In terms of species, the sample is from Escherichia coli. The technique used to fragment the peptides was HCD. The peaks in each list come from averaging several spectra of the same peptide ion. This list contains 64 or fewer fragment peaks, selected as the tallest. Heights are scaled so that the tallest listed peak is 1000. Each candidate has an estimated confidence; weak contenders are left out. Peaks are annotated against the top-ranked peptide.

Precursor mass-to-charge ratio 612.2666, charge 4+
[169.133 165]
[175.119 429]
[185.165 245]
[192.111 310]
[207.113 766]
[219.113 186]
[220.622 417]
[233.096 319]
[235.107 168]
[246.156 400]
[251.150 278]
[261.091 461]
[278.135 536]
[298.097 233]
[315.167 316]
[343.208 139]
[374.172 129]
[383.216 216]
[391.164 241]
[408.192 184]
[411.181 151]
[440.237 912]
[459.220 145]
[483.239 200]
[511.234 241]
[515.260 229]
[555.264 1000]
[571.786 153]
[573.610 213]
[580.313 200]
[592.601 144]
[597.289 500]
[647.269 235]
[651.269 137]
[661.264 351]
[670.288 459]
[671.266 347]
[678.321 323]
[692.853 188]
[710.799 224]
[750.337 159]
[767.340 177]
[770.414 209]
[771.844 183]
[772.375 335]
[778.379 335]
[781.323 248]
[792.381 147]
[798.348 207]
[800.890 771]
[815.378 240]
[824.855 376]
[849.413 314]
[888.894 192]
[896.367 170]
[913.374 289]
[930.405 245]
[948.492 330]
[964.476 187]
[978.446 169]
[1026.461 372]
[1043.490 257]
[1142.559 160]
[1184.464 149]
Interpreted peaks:
175.119,y1 +R
246.156,y2 +A
383.216,y3 +H
192.111,y3++
440.237,y4 +G
220.622,y4++
555.264,y5 +N(+0.98)
278.135,y5++
670.288,y6 +D
798.348,y7 +Q
913.374,y8 +D
1026.461,y9 +L
592.601,y15+++
261.091,b2 +ME
374.172,b3 +L
511.234,b4 +H
671.266,b5 +C(+57.02)
896.367,b7 +PQ
1184.464,b9 +C(+57.02)Q
661.264,b10++ +H
710.799,b11++ +V
767.340,b12++ +L
824.855,b13++ +D
781.323,y7-NH3
391.164,y7-NH3++
233.096,a2
483.239,a4
251.150,int LH
298.097,int HC(+57.02)
411.181,int LHC(+57.02)
651.269,int PQC(+57.02)QH
750.337,int PQC(+57.02)QHV
Peptide call: MELHC(+57.02)PQC(+57.02)QHVLDQDN(+0.98)GHAR (confidence 0.99)
Modifications: carbamidomethylation on C5, carbamidomethylation on C8 and deamidation on N16
Monoisotopic mass: 2445.0372 Da
Intensity explained: 55%
Bond coverage: 16 of 19
Protein: Uncharacterized protein YfgJ (yfgJ, P76575)
Taxon: Escherichia coli
Stretches of unproven order: M1-E2, P6-Q7, C8-Q9